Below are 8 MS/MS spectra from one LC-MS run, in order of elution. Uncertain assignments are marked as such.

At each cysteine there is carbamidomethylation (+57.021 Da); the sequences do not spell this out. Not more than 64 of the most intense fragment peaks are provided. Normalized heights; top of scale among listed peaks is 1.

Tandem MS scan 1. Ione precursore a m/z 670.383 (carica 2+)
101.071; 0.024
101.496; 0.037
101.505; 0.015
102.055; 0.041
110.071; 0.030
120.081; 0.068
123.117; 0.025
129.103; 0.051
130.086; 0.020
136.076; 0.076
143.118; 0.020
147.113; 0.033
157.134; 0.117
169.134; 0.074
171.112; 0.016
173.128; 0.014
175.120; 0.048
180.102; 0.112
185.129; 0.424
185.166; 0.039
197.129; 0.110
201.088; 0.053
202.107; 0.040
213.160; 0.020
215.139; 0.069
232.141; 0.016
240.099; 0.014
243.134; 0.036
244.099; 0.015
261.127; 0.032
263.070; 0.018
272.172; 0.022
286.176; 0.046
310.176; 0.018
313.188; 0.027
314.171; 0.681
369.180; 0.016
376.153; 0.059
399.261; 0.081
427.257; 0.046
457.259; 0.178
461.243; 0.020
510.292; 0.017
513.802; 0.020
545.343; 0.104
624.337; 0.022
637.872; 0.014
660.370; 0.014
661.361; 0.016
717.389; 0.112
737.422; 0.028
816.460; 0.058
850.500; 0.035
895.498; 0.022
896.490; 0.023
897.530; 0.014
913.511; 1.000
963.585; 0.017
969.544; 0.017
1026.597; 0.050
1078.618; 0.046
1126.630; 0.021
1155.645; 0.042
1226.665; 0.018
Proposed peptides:
  IAQ[Deamidated]IPVGDSLLGR (0.99)
Monoisotopic mass: 1338.7507 Da | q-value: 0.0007 | Neutral mass: 1338.751 Da | Residues the ladder does not order: S9-L11
Explained peaks: {"175.120": "y1", "232.141": "y2", "545.343": "y5", "660.370": "y6", "717.389": "y7", "816.460": "y8", "913.511": "y9", "457.259": "y9++", "1026.597": "y10", "513.802": "y10++", "1155.645": "y11", "1226.665": "y12", "185.129": "b2", "314.171": "b3", "427.257": "b4", "895.498": "y9-H2O", "896.490": "y9-NH3", "157.134": "a2", "286.176": "a3", "399.261": "a4", "143.118": "int. LG-CO", "169.134": "int. PV-CO", "171.112": "int. LG", "197.129": "int. PV", "201.088": "int. AQ[Deamidated]", "215.139": "int. Q[Deamidated]I-CO", "243.134": "int. Q[Deamidated]I", "369.180": "int. PVGD"}

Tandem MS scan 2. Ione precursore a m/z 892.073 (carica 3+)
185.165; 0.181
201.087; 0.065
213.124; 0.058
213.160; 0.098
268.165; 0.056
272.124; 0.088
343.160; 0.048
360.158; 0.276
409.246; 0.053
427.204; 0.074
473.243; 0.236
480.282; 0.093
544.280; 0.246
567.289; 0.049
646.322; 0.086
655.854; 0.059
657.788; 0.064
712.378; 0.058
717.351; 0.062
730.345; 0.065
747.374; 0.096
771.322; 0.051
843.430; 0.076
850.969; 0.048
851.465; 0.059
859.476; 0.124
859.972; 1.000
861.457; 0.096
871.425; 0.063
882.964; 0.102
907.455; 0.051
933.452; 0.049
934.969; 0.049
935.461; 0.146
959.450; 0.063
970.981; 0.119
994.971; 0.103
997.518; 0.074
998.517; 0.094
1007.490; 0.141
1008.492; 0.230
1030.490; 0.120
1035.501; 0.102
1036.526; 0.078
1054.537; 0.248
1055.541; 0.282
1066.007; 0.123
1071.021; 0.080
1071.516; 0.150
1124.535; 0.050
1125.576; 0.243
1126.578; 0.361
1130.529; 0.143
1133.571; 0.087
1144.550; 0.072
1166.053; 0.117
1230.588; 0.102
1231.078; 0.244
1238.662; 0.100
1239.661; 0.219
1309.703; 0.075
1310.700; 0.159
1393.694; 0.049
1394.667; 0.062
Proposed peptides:
  GDLETGQGEVFELGAPGPAVGLDHDR with a calcium ion in place of two protons (+37.947 Da); the site is not settled (0.40)
Neutral mass: 2673.197 Da
Explained peaks: {"427.204": "y3", "1036.526": "y10", "1133.571": "y11", "567.289": "y11++", "1130.529": "y22++"}

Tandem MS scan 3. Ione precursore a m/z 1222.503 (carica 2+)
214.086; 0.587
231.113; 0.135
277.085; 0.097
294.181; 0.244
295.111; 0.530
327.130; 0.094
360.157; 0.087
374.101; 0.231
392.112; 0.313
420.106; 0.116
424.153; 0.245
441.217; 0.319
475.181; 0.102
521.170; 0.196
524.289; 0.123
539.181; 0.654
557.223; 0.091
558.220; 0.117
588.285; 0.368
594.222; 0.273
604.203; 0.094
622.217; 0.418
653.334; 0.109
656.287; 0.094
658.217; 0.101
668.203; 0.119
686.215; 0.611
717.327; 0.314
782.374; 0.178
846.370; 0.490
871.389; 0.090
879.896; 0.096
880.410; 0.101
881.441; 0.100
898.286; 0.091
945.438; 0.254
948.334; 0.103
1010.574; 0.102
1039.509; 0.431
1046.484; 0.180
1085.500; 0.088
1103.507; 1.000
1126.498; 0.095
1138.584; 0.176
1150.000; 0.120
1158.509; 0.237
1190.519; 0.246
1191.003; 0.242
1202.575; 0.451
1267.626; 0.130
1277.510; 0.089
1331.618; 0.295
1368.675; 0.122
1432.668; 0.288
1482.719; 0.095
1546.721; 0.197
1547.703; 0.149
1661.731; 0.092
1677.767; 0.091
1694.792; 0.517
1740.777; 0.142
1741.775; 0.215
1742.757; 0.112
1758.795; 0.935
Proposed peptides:
  FMEDM[Dioxidation]PDNTEVGTVEEFM[Oxidation]FK (0.60)
  FM[Dioxidation]EDMPDNTEVGTVEEFM[Oxidation]FK (0.30)
The site of the modification is ambiguous.
Neutral mass: 2442.991 Da
Explained peaks (best match): {"294.181": "y2", "441.217": "y3", "588.285": "y4", "717.327": "y5", "846.370": "y6", "945.438": "y7", "1046.484": "y8", "1103.507": "y9", "1202.575": "y10", "1331.618": "y11", "1432.668": "y12", "1546.721": "y13", "1661.731": "y14", "1758.795": "y15", "879.896": "y15++", "686.215": "b5", "524.289": "y4-CH4SO", "653.334": "y5-CH4SO", "782.374": "y6-CH4SO", "881.441": "y7-CH4SO", "1039.509": "y9-CH4SO", "1085.500": "y9-H2O", "1138.584": "y10-CH4SO", "1267.626": "y11-CH4SO", "1368.675": "y12-CH4SO", "1482.719": "y13-CH4SO", "1694.792": "y15-CH4SO", "1740.777": "y15-H2O", "1741.775": "y15-NH3", "871.389": "y15-NH3++", "668.203": "b5-H2O", "658.217": "a5", "295.111": "int. FM[Oxidation]", "327.130": "int. PDN", "424.153": "int. EFM[Oxidation]", "557.223": "int. PDNTE", "656.287": "int. PDNTEV"}

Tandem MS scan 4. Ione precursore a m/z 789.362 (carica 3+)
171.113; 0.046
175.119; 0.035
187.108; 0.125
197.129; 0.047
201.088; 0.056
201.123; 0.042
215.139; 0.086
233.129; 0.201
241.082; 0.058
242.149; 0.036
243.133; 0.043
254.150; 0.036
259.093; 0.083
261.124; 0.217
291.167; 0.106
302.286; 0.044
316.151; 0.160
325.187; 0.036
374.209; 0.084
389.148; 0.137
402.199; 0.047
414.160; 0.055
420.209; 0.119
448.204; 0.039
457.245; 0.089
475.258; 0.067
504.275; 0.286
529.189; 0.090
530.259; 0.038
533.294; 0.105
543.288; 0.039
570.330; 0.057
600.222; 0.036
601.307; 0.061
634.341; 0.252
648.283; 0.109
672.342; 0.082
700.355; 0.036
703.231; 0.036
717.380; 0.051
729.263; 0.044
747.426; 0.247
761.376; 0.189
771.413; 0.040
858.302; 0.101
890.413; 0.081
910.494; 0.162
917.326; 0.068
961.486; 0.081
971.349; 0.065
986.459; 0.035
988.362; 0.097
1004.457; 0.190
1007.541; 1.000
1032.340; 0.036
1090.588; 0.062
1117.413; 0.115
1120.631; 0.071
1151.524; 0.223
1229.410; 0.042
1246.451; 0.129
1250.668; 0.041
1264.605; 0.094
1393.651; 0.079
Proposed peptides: no reliable match
Neutral mass: 2365.064 Da

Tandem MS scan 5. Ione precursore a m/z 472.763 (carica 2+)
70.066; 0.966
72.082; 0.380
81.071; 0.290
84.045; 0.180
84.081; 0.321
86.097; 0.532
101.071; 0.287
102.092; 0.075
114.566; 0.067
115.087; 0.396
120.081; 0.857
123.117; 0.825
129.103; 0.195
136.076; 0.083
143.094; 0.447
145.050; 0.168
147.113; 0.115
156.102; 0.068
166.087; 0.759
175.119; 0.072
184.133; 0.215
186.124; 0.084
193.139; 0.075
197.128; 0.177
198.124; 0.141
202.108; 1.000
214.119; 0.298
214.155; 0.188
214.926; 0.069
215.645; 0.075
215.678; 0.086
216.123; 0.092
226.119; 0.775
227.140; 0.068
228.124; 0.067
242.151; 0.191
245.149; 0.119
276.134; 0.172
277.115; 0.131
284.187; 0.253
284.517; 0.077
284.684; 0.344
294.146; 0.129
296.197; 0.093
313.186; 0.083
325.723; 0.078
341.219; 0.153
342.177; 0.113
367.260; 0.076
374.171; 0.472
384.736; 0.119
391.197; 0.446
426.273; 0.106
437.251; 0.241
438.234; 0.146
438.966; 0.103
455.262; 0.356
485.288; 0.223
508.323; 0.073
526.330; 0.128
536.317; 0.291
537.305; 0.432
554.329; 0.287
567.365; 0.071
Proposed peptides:
  QLVNVPQF (0.99)
Monoisotopic mass: 943.5127 Da | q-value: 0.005 | Neutral mass: 943.511 Da | Termini: one end was not made by the enzyme | Residues the ladder does not order: Q1-L2
Explained peaks: {"166.087": "y1", "294.146": "y2", "391.197": "y3", "242.151": "b2", "341.219": "b3", "455.262": "b4", "554.329": "b5", "276.134": "y2-H2O", "277.115": "y2-NH3", "374.171": "y3-NH3", "437.251": "b4-H2O", "438.234": "b4-NH3", "536.317": "b5-H2O", "537.305": "b5-NH3", "101.071": "a1", "214.155": "a2", "186.124": "int. VN-CO", "197.128": "int. VP", "198.124": "int. PQ-CO", "214.119": "int. VN", "226.119": "int. PQ", "313.186": "int. VNV", "426.273": "int. LVNV", "70.066": "imm(P)", "72.082": "imm(V)", "84.045": "imm(Q-NH3)", "86.097": "imm(L/I)", "120.081": "imm(F)"}

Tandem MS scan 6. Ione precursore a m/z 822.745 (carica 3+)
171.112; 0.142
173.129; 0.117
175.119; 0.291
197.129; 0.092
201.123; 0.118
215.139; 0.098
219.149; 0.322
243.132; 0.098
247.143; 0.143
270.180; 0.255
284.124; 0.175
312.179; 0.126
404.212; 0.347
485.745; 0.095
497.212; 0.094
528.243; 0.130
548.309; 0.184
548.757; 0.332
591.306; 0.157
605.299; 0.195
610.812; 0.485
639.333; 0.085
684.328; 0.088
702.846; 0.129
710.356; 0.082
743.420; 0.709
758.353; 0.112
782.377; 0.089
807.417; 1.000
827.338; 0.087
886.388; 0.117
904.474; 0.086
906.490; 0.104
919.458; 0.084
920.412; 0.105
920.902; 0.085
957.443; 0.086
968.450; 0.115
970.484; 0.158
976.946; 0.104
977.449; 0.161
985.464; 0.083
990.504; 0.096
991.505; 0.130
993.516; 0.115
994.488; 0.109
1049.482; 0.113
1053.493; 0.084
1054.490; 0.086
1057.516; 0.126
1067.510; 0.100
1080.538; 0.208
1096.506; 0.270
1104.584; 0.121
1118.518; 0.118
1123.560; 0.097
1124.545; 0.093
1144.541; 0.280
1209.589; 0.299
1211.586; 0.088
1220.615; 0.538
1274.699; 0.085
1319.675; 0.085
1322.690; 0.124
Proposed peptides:
  LGVVE[Methyl]CASHELLSSYPVM[Oxidation]FAAR (0.45)
  LGVVECASHE[Methyl]LLSSYPVM[Oxidation]FAAR (0.45)
The site of the modification is ambiguous.
Neutral mass: 2465.213 Da
Explained peaks (best match): {"175.119": "y1", "710.356": "y6", "807.417": "y7", "404.212": "y7++", "970.484": "y8", "485.745": "y8++", "1057.516": "y9", "1144.541": "y10", "1049.482": "y18++", "171.112": "b2", "270.180": "b3", "1096.506": "b10", "548.757": "b10++", "1209.589": "b11", "605.299": "b11++", "1322.690": "b12", "743.420": "y7-CH4SO", "993.516": "y9-CH4SO", "1080.538": "y10-CH4SO", "919.458": "b17-H2O++"}

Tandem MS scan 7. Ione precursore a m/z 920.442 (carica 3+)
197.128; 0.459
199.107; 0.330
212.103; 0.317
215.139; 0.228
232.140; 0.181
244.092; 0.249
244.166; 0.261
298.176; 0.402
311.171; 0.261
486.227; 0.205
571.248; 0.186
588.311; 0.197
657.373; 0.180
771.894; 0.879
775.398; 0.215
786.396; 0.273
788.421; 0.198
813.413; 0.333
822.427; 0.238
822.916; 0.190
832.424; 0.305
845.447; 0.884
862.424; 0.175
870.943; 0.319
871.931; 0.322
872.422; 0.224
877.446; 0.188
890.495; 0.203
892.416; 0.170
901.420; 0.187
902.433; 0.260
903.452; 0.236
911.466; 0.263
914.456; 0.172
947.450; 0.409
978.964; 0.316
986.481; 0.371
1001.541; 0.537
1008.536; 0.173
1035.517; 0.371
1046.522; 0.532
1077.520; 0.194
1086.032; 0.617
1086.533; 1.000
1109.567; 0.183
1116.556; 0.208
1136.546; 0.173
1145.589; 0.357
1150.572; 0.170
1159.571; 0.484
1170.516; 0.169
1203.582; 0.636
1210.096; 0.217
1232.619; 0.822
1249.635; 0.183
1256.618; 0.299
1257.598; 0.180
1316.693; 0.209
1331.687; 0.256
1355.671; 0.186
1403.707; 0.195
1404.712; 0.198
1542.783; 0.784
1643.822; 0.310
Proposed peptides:
  GEGPTFTIDVSDHSLSDGVGSLNLEGR (0.99)
Monoisotopic mass: 2758.3046 Da | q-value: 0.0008 | Neutral mass: 2758.304 Da | Termini: one end was not made by the enzyme | Residues the ladder does not order: G1-G3, D9-V10, S11-H13, G18-V19, S21-L22, N23-E25, G26-R27
Explained peaks: {"232.140": "y2", "588.311": "y5", "788.421": "y7", "845.447": "y8", "1001.541": "y10", "1116.556": "y11", "1203.582": "y12", "1316.693": "y13", "1403.707": "y14", "871.931": "y17++", "978.964": "y19++", "1035.517": "y20++", "1086.032": "y21++", "1159.571": "y22++", "1210.096": "y23++", "244.092": "b3", "1150.572": "y22-H2O++", "1249.635": "y24-H2O++", "571.248": "b6-H2O", "1077.520": "b22-H2O++", "914.456": "precursor-H2O+++", "1086.533": "y21++ isotope", "1404.712": "y14 isotope"}

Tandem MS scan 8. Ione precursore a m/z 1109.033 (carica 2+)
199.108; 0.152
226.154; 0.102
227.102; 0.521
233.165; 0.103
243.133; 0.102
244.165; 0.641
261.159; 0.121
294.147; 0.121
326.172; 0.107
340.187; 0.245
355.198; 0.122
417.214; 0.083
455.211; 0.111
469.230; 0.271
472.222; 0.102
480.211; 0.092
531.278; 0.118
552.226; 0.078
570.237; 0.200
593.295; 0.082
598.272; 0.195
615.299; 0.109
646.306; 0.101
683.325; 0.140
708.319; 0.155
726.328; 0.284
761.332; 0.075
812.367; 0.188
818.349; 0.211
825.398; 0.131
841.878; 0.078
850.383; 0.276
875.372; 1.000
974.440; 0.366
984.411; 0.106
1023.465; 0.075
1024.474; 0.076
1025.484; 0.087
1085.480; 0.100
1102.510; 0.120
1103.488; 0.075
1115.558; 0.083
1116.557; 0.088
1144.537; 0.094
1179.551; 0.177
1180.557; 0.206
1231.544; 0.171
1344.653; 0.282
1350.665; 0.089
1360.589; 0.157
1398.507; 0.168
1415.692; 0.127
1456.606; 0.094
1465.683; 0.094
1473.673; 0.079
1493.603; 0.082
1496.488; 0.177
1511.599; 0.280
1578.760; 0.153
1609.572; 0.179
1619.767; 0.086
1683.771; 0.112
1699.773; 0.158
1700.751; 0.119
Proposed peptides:
  FLSSVSMDGIGVDTVDLADM[Oxidation]K via the M+1 peak (0.90)
Monoisotopic mass: 2215.0388 Da | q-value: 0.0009 | Neutral mass: 2216.051 Da (M+1 peak) | Residues the ladder does not order: F1-L2, S3-V5, S6-I10, G11-V12, D13-V15, A18-D19, M20-K21
Explained peaks: {"294.147": "y2", "480.211": "y4", "593.295": "y5", "708.319": "y6", "1023.465": "y9", "1179.551": "y11", "841.878": "y16++", "261.159": "b2", "1115.558": "y11-CH4SO", "417.214": "b4-H2O", "233.165": "a2", "1024.474": "y9 isotope", "1025.484": "y9 2nd isotope", "1116.557": "y11-CH4SO isotope", "1180.557": "y11 isotope"}

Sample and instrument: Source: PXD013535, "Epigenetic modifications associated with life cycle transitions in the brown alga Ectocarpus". The analysed material came from Ectocarpus siliculosus. Proteolysis: trypsin. The fragmentation method was HCD, and the measurements were made on Q Exactive HF-X.